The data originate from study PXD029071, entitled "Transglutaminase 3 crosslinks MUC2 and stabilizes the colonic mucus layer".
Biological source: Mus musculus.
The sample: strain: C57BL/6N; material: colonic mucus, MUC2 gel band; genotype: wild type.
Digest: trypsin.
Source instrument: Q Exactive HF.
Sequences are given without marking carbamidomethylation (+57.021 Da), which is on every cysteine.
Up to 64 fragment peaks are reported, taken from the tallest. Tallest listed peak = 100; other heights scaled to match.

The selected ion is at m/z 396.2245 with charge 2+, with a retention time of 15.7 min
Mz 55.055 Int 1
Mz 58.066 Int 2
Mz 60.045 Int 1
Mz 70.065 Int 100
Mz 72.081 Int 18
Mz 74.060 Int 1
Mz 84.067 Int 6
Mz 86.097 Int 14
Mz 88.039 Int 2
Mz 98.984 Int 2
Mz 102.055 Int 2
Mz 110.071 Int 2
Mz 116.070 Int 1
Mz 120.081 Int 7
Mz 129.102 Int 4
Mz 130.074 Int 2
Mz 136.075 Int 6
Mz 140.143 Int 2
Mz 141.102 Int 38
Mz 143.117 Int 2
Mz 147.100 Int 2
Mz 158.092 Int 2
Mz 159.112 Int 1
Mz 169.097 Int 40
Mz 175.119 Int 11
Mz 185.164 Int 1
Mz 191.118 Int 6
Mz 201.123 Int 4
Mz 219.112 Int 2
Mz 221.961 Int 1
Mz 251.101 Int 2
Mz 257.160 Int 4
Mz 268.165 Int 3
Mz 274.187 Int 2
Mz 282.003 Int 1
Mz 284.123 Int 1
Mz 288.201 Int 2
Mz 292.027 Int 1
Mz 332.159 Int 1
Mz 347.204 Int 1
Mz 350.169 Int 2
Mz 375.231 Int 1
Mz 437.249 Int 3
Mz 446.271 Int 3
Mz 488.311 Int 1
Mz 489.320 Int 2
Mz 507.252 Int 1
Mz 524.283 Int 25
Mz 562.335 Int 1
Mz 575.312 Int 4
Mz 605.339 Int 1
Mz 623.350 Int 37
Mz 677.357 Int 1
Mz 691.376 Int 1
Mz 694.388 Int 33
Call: PAVSYVR
Probability: 99%
PTMs: none; Calculated monoisotopic mass: 790.4337 Da; Matched intensity: 79%; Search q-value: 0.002; From protein: Mucin-2 (Fcgbp, E9Q9C6); Residues: 1307-1313; Species: Mus musculus; Stretches of unproven order: none
What each peak is:
Mz 55.055 Int 1 ?
Mz 58.066 Int 2 ?
Mz 60.045 Int 1 immonium S
Mz 70.065 Int 100 immonium P
Mz 72.081 Int 18 immonium V
Mz 74.060 Int 1 ?
Mz 84.067 Int 6 ?
Mz 86.097 Int 14 ?
Mz 88.039 Int 2 ?
Mz 98.984 Int 2 ?
Mz 102.055 Int 2 ?
Mz 110.071 Int 2 ?
Mz 116.070 Int 1 ?
Mz 120.081 Int 7 ?
Mz 129.102 Int 4 ?
Mz 130.074 Int 2 ?
Mz 136.075 Int 6 immonium Y
Mz 140.143 Int 2 ?
Mz 141.102 Int 38 a2
Mz 143.117 Int 2 ?
Mz 147.100 Int 2 ?
Mz 158.092 Int 2 y1-NH3
Mz 159.112 Int 1 ?
Mz 169.097 Int 40 b2
Mz 175.119 Int 11 y1
Mz 185.164 Int 1 ?
Mz 191.118 Int 6 ?
Mz 201.123 Int 4 ?
Mz 219.112 Int 2 ?
Mz 221.961 Int 1 ?
Mz 251.101 Int 2 int. SY
Mz 257.160 Int 4 y2-NH3
Mz 268.165 Int 3 b3
Mz 274.187 Int 2 y2
Mz 282.003 Int 1 ?
Mz 284.123 Int 1 ?
Mz 288.201 Int 2 ?
Mz 292.027 Int 1 ?
Mz 332.159 Int 1 int. VSY-H2O
Mz 347.204 Int 1 ?
Mz 350.169 Int 2 int. VSY
Mz 375.231 Int 1 ?
Mz 437.249 Int 3 y3
Mz 446.271 Int 3 ?
Mz 488.311 Int 1 ?
Mz 489.320 Int 2 ?
Mz 507.252 Int 1 y4-NH3
Mz 524.283 Int 25 y4
Mz 562.335 Int 1 ?
Mz 575.312 Int 4 ?
Mz 605.339 Int 1 y5-H2O
Mz 623.350 Int 37 y5
Mz 677.357 Int 1 y6-NH3
Mz 691.376 Int 1 ?
Mz 694.388 Int 33 y6